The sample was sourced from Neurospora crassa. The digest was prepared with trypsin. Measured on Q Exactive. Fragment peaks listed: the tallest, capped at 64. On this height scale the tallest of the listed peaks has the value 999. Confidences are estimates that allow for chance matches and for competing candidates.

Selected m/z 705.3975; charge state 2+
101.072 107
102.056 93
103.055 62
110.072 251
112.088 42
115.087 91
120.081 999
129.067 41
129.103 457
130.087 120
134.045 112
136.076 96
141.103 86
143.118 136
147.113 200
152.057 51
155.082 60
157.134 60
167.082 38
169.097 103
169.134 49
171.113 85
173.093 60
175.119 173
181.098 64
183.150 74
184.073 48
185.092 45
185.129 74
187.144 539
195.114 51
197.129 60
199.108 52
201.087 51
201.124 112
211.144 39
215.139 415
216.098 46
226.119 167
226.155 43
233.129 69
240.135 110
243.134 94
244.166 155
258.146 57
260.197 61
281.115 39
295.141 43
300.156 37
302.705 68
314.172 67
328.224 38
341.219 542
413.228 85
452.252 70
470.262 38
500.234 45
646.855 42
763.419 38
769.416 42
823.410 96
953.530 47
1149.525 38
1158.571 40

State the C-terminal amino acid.
Lysine, written K.

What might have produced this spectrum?
TLLEAIDAIEPPK (0.99)

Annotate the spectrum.
102.06 Imm-E
129.10 y1-18
130.09 y1-17
147.11 y1
187.14 a2
197.13 b2-18
215.14 b2
226.16 y2-18
244.17 y2
300.16 int AID
314.17 int LEA
328.22 b3
341.22 y3
452.25 y4-18
470.26 y4
769.42 y7
953.53 y9

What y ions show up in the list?
y1, y2, y3, y4, y7 and y9.

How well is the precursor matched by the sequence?
The computed m/z is 705.3979; the error is therefore -0.6 ppm.

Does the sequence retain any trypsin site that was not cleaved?
Zero.

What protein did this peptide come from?
Elongation factor 1-alpha (tef-1, Q01372), residues 226 to 238.